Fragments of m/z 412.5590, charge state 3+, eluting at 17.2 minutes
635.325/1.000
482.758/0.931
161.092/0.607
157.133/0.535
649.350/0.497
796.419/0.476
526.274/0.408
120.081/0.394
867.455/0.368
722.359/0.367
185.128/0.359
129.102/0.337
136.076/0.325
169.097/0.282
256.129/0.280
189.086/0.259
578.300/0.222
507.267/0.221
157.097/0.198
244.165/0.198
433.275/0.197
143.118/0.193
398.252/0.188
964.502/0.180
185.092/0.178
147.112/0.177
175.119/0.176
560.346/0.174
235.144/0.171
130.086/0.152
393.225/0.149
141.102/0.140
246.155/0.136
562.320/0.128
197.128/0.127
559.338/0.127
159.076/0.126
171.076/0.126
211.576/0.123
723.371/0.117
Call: LASPAFSEASKK 0.99
PTMs: none | Calculated mass: 1234.6558 Da | Error: -0.5 ppm | Explained intensity: 58% | Precursor neutral mass: 1234.655 Da | Residues whose order the peaks leave open: L1-A2, A9-K11
Fragment annotation: 482.758 y9(2+); 157.133 a2; 649.350 y6; 796.419 y7; 526.274 y10(2+); 120.081 Imm-F; 867.455 y8; 185.128 b2; 129.102 y1-18; 169.097 PA internal; 256.129 ASP internal; 157.097 SP-28 internal; 244.165 a3; 433.275 y4; 964.502 y9; 185.092 SP internal; 147.112 y1; 130.086 y1-17; 141.102 PA-28 internal; 562.320 y5; 159.076 AS internal

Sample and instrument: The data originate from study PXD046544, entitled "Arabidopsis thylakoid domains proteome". organism=Arabidopsis thaliana. Sample details: strain: Col-0; genotype: wild type; material: thylakoid stroma lamellae fraction. Enzyme used for proteolysis: trypsin. The mass spectrometer used was Q Exactive, with HCD as the fragmentation method.